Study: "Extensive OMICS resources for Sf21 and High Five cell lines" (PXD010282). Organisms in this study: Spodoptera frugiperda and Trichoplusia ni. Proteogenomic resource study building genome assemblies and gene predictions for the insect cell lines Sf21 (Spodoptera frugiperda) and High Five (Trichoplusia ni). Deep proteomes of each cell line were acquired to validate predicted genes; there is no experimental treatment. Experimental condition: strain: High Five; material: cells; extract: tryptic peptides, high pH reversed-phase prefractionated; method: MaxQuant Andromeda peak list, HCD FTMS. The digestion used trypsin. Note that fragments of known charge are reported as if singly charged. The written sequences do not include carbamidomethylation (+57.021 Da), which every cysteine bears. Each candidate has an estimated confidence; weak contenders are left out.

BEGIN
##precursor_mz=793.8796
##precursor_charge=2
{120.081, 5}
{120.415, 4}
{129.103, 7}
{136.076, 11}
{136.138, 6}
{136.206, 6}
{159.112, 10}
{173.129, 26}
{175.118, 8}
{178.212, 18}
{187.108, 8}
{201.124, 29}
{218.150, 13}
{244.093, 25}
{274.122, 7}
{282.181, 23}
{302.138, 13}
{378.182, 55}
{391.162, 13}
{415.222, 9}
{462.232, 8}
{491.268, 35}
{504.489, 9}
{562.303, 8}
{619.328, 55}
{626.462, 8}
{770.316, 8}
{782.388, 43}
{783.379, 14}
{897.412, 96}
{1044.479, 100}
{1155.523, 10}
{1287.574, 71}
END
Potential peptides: {"LSVDQFDYGALCAK": 0.99}
Formula: C70H107N17O23S; Calculated monoisotopic mass: 1585.7446 Da; Mass error: +0.0 ppm; Matched intensity: 89%; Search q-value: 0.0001; Protein's organism: Trichoplusia ni
Interpreted peaks:
imm(F)	120.08
y1-H2O	129.10
imm(Y)	136.08
int. SV-CO	159.11
a2	173.13
int. SV	187.11
b2	201.12
y2	218.15
int. DQ	244.09
int. LC	274.12
b3-H2O	282.18
int. SVD	302.14
y3	378.18
int. DQF	391.16
b4	415.22
y4	491.27
y5	562.30
y6	619.33
y7	782.39
y8	897.41
y9	1044.48
y10-NH3	1155.52
y11	1287.57